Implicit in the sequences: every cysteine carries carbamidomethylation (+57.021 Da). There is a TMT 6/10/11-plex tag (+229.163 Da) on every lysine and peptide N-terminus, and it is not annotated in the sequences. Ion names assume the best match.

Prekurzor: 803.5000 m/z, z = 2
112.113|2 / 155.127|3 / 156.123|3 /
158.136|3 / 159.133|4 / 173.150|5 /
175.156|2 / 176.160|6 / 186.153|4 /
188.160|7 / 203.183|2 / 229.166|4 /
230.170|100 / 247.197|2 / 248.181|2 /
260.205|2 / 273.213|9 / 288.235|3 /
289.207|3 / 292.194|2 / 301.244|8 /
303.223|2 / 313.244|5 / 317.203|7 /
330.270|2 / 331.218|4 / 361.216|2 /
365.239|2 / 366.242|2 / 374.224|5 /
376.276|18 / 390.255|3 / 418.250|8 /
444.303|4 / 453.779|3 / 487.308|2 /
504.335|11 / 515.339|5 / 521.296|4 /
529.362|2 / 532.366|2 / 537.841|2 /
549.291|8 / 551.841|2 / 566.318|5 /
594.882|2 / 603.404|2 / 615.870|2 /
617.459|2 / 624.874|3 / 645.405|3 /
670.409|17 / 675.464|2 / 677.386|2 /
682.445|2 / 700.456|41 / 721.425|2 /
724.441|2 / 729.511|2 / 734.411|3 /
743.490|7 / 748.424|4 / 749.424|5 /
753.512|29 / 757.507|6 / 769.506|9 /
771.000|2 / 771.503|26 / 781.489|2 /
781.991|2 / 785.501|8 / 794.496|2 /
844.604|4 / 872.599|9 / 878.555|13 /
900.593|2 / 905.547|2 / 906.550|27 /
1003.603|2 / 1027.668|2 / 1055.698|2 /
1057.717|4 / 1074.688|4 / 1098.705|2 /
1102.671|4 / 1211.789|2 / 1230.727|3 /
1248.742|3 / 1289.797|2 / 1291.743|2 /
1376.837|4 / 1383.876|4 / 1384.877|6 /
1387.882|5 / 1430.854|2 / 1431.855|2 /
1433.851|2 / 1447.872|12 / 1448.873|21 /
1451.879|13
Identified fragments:
376.276  y1 +K
504.335  y2 +Q
603.404  y3 +V
700.456  y4 +P
1057.717  y5 +K
529.362  y5^2
594.882  y6^2 +M
1289.797  y7 +T
645.405  y7^2
317.203  b1 +S
418.250  b2 +T
549.291  b3 +M
906.550  b4 +K
453.779  b4^2
1003.603  b5 +P
1102.671  b6 +V
551.841  b6^2
1230.727  b7 +Q
615.870  b7^2
487.308  y2-NH3
682.445  y4-H2O
289.207  a1
390.255  a2
521.296  a3
878.555  a4
794.496  prec-H2O^2
230.170  whole tag
Leading candidate: STMKPVQK
Probability: 90%
Molecular formula: C63[13C]12H131N14[15N]3O18S
Mass error: -2.4 ppm
Explained intensity: 45%
Source protein: Endoplasmic reticulum chaperone BiP (Hspa5, P20029)
Precursor neutral mass: 1604.985 Da
Residues whose order the peaks leave open: none

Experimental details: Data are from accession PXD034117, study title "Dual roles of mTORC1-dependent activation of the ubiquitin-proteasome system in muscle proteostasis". Sample organism: Mus musculus. Sample details: material: skeletal muscle. The enzyme used for digestion was trypsin. Mass spectrometer used: Q Exactive HF.